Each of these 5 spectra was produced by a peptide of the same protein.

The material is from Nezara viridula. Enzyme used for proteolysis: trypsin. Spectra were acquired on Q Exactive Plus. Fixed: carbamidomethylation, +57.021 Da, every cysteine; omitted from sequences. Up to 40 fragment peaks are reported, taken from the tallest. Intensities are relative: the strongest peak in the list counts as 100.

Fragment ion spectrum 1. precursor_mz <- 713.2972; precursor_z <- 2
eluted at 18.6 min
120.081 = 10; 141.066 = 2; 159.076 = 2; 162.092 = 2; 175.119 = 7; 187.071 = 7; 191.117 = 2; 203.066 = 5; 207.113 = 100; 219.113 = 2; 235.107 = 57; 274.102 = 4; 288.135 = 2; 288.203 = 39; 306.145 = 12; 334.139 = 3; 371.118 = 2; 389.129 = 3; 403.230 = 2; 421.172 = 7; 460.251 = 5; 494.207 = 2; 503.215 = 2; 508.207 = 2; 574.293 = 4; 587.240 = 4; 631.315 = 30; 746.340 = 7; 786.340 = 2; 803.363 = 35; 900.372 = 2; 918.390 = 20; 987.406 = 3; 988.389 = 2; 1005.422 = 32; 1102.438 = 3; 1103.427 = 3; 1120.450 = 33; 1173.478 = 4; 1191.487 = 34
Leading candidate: SFADSDGDGNGDLR
Certainty: 99%
What each peak is: 175.119 y1 | 288.203 y2 | 403.230 y3 | 460.251 y4 | 574.293 y5 | 631.315 y6 | 746.340 y7 | 803.363 y8 | 918.390 y9 | 1005.422 y10 | 503.215 y10++ | 1120.450 y11 | 1191.487 y12 | 235.107 b2 | 306.145 b3 | 421.172 b4 | 508.207 b5 | 786.340 y8-NH3 | 900.372 y9-H2O | 987.406 y10-H2O | 988.389 y10-NH3 | 494.207 y10-H2O++ | 1102.438 y11-H2O | 1103.427 y11-NH3 | 1173.478 y12-H2O | 587.240 y12-H2O++ | 288.135 b3-H2O | 207.113 a2 | 159.076 AD-CO internal | 187.071 AD internal | 191.117 FA-CO internal | 203.066 DS internal | 219.113 FA internal | 274.102 ADS internal | 334.139 FAD internal | 389.129 ADSD internal | 120.081 immonium F

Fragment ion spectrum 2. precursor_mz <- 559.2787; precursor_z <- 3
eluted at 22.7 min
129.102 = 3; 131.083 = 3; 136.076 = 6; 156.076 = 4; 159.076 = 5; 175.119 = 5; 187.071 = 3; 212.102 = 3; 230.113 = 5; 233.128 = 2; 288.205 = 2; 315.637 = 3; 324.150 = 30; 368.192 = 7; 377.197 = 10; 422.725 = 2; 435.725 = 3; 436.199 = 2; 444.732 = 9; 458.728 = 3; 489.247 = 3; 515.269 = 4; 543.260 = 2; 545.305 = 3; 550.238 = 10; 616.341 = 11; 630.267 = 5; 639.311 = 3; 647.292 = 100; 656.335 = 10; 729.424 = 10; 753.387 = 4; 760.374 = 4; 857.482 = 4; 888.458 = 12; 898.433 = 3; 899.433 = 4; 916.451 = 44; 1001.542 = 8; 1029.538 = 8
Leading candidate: QLREEPYIPNCTR
Certainty: 99%
What each peak is: 175.119 y1 | 436.199 y3 | 550.238 y4 | 647.292 y5 | 324.150 y5++ | 760.374 y6 | 656.335 b5 | 753.387 b6 | 377.197 b6++ | 916.451 b7 | 458.728 b7++ | 1029.538 b8 | 515.269 b8++ | 630.267 y5-NH3 | 315.637 y5-NH3++ | 639.311 b5-NH3 | 368.192 b6-H2O++ | 898.433 b7-H2O | 899.433 b7-NH3 | 888.458 a7 | 1001.542 a8 | 212.102 PN internal | 136.076 immonium Y
Likely interfering peptide: SATQLAQEIR, charge 2, m/z 558.80; its peaks: 159.076 b2 | 545.305 y4 | 616.341 y5 | 729.424 y6 | 857.482 y7

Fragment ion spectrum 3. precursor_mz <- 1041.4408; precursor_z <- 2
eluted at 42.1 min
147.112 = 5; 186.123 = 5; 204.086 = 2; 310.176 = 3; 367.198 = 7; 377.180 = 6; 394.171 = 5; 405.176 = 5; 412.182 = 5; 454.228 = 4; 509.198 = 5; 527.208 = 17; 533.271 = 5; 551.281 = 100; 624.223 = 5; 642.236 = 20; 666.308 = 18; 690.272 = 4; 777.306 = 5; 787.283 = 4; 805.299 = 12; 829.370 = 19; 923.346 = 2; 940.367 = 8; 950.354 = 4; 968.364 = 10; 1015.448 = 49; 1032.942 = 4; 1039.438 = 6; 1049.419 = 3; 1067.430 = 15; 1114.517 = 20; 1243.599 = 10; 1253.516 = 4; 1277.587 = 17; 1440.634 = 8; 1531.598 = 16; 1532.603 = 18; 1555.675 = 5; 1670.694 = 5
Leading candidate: (pyro)-QDGKDDYYVWYDPSGYK
Certainty: 99%
What each peak is: 147.112 y1 | 310.176 y2 | 367.198 y3 | 454.228 y4 | 551.281 y5 | 666.308 y6 | 829.370 y7 | 1015.448 y8 | 1114.517 y9 | 1277.587 y10 | 1440.634 y11 | 1555.675 y12 | 1670.694 y13 | 412.182 b4 | 527.208 b5 | 642.236 b6 | 805.299 b7 | 968.364 b8 | 1067.430 b9 | 1253.516 b10 | 1531.598 b12 | 533.271 y5-H2O | 394.171 b4-H2O | 509.198 b5-H2O | 624.223 b6-H2O | 787.283 b7-H2O | 950.354 b8-H2O | 1049.419 b9-H2O | 777.306 a7 | 940.367 a8 | 1039.438 a9 | 186.123 GK internal | 405.176 PSGY internal | 1532.603 b12 M+1

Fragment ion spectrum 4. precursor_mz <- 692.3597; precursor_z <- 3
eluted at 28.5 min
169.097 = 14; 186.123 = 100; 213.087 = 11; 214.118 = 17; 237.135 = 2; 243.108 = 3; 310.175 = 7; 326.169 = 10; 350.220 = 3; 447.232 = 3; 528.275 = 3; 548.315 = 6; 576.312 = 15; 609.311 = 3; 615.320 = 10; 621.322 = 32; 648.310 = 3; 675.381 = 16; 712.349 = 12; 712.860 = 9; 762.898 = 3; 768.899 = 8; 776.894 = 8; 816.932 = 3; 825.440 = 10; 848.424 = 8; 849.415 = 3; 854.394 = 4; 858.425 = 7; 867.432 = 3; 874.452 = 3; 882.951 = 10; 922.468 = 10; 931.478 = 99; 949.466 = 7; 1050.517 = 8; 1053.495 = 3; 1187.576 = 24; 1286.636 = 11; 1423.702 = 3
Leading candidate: NVPDILHVHTTSINSHYK
Certainty: 99%
What each peak is: 310.175 y2 | 447.232 y3 | 648.310 y5 | 848.424 y7 | 949.466 y8 | 1050.517 y9 | 1187.576 y10 | 1286.636 y11 | 1423.702 y12 | 712.349 y12++ | 768.899 y13++ | 825.440 y14++ | 882.951 y15++ | 931.478 y16++ | 621.322 y16+++ | 214.118 b2 | 816.932 y14-NH3++ | 922.468 y16-H2O++ | 762.898 b14-NH3++ | 874.452 b16-H2O++ | 186.123 a2 | 213.087 PD internal | 237.135 HV internal | 326.169 PDI internal | 350.220 LHV internal | 576.312 PDILH internal | 675.381 PDILHV internal

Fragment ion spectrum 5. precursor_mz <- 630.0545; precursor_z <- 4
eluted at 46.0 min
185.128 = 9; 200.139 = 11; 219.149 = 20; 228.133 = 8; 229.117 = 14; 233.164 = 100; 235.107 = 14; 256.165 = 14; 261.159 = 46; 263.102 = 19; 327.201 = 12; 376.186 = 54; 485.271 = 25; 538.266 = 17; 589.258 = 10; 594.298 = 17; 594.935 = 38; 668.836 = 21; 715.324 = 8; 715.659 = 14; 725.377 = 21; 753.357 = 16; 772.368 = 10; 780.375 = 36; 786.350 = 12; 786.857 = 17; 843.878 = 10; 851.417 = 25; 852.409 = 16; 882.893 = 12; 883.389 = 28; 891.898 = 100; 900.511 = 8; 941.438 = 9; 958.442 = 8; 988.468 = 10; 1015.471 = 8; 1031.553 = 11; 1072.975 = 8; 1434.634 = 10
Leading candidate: IFLDFVPNHTSEEHAWFNASR
Certainty: 99%
What each peak is: 594.298 y5 | 780.375 y6 | 851.417 y7 | 988.468 y8 | 1434.634 y12 | 786.350 y13++ | 891.898 y15++ | 594.935 y15+++ | 941.438 y16++ | 715.324 y18+++ | 261.159 b2 | 882.893 y15-H2O++ | 883.389 y15-NH3++ | 233.164 a2 | 229.117 LD internal | 235.107 DF-CO internal | 263.102 DF internal | 376.186 FLD internal | 715.659 y18+++ M+1 | 786.857 y13++ M+1

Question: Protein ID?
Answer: alpha-glucosidase (NEZAVI_LOCUS11507, A0A9P0MRX4).

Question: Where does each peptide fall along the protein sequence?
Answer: SFADSDGDGNGDLR (45-58), IFLDFVPNHTSEEHAWFNASR (122-142), QDGKDDYYVWYDPSGYK (145-161), QLREEPYIPNCTR (240-252), NVPDILHVHTTSINSHYK (519-536).

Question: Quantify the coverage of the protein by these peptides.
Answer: 83 of 562 residues; coverage 15%.